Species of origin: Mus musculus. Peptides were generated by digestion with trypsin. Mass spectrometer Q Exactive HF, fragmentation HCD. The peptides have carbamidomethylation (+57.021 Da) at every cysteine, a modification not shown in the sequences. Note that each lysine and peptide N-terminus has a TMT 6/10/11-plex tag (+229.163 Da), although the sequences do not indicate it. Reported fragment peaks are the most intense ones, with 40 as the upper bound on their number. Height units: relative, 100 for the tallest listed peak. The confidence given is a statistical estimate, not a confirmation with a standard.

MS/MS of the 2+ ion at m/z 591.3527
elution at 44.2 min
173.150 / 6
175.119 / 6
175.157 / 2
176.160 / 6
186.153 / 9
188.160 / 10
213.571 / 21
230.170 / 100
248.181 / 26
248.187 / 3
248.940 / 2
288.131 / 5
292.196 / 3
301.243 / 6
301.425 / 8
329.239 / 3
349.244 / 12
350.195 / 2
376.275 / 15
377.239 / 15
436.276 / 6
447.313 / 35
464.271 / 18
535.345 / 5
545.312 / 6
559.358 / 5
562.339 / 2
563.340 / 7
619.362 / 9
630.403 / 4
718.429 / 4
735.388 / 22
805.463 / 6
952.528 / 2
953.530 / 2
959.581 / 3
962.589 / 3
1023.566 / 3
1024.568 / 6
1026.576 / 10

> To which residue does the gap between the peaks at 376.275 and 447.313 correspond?
The gap is 71.038, which matches alanine (A), residue mass 71.037.

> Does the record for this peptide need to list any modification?
None.

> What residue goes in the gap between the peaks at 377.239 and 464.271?
The residue matching the gap of 87.032 is serine (S), residue mass 87.032.

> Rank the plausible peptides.
- FSVGDAK: 99%

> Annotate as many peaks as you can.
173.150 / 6 [?]
175.119 / 6 [?]
175.157 / 2 [?]
176.160 / 6 [?]
186.153 / 9 [?]
188.160 / 10 [?]
213.571 / 21 [?]
230.170 / 100 [cleaved tag]
248.181 / 26 [?]
248.187 / 3 [?]
248.940 / 2 [?]
288.131 / 5 [?]
292.196 / 3 [?]
301.243 / 6 [?]
301.425 / 8 [?]
329.239 / 3 [?]
349.244 / 12 [a1]
350.195 / 2 [?]
376.275 / 15 [y1]
377.239 / 15 [b1]
436.276 / 6 [a2]
447.313 / 35 [y2]
464.271 / 18 [b2]
535.345 / 5 [a3]
545.312 / 6 [y3-NH3]
559.358 / 5 [?]
562.339 / 2 [y3]
563.340 / 7 [b3]
619.362 / 9 [y4]
630.403 / 4 [?]
718.429 / 4 [y5]
735.388 / 22 [b5]
805.463 / 6 [y6]
952.528 / 2 [?]
953.530 / 2 [?]
959.581 / 3 [?]
962.589 / 3 [?]
1023.566 / 3 [?]
1024.568 / 6 [?]
1026.576 / 10 [?]

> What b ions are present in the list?
b1, b2, b3 and b5.

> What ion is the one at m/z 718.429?
The ion at m/z 718.429 is y5, corresponding to the last 5 residues (VGDAK), charge 1+.

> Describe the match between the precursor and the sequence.
That is an error of +4.3 ppm, since the calculated m/z is 591.3502.

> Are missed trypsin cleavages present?
Zero missed sites.